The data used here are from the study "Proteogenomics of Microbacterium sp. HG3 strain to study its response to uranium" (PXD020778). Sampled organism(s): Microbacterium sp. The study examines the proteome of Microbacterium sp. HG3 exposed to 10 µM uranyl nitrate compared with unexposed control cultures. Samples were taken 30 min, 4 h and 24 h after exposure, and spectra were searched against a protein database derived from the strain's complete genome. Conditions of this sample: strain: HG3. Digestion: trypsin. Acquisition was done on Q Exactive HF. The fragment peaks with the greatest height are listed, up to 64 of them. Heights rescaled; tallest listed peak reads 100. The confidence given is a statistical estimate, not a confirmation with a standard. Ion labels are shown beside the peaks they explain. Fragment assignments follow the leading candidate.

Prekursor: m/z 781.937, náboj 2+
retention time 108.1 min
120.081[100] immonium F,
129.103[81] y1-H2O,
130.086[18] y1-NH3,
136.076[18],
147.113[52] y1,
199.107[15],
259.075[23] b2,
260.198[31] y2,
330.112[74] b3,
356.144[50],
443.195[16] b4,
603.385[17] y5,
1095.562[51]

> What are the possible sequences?
1. (-17.03)-QM(+15.99)ALELFKPFVIK (near certain)

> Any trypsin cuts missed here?
None were missed.

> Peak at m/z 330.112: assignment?
The m/z 330.112 peak is b3, meaning the first 3 residues (QMA), charge 1+.